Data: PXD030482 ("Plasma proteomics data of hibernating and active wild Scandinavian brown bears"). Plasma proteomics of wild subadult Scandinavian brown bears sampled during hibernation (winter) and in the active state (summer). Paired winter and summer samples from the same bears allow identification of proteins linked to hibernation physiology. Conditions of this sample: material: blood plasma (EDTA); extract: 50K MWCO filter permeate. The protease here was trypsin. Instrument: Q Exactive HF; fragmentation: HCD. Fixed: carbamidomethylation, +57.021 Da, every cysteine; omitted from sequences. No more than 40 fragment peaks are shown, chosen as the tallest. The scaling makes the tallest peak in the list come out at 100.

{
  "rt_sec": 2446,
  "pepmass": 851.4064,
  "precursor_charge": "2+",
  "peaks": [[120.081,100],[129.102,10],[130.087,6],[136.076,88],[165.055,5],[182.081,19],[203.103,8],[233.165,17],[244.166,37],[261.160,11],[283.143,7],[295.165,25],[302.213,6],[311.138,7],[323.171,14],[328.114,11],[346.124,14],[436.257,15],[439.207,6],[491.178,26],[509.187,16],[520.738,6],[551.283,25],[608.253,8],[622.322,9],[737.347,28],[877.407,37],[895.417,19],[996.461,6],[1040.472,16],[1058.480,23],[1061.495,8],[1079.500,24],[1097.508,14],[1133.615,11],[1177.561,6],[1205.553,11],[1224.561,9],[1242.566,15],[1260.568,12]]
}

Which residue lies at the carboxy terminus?
Tyrosine, written Y.

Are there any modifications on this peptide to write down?
No, nothing to report.

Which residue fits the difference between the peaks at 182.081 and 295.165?
Observed difference: 113.084. Matching residue: leucine or isoleucine (L/I). Residue mass: 113.084.

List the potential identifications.
  TTPPQLDADGTYFLY - 99%

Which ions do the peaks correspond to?
y1 182.08; y2 295.17; b2 203.10; b10 996.46; b11 1097.51; b12 1260.57; b11-18 1079.50; b12-18 1242.57; internal FL-28 233.17; internal FL 261.16; internal YF-28 283.14; internal YF 311.14; internal PPQ 323.17; internal PPQL 436.26; internal PPQLD 551.28; internal PPQLDA 622.32; imm F 120.08; imm Y 136.08

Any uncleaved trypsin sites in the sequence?
No, none.

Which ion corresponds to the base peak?
The peak at m/z 120.081 belongs to imm F, i.e. the immonium ion of phenylalanine.

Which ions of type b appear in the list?
b2, b10, b11 and b12.